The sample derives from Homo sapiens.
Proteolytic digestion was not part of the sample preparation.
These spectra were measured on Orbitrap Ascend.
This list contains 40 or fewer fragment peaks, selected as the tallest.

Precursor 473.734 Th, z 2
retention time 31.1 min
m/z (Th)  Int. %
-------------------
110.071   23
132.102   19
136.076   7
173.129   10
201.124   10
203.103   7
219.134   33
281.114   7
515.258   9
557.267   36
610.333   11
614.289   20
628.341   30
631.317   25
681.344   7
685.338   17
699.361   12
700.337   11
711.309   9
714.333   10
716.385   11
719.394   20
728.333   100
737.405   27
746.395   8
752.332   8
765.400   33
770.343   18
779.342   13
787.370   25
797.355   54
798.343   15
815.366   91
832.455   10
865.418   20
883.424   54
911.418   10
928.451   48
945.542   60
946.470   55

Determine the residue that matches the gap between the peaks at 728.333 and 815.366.
The observed gap, 87.033, agrees with the residue mass of serine (S), 87.032.

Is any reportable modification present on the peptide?
Nope.

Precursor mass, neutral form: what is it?
From (m/z − 1.00728) × 2 we get 945.453 Da.

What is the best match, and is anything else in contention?
GERVDGNSL
Confidence in the match: very strong

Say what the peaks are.
y1+ at 132.102 | y2-H2O+ at 201.124 | y2+ at 219.134 | b5+ at 557.267 | b6+ at 614.289 | a7+ at 700.337 | b7-NH3+ at 711.309 | b7+ at 728.333 | a8+ at 787.370 | b8-H2O+ at 797.355 | b8-NH3+ at 798.343 | b8+ at 815.366

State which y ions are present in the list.
y1 and y2.

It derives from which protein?
Cell adhesion molecule CEACAM3 (CEACAM3, P40198), residues 70 to 78 (not unique: other genes encoding it, 1).

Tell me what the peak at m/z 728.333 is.
For m/z 728.333, the assignment is b7+: the first 7 residues (GERVDGN), charge 1+.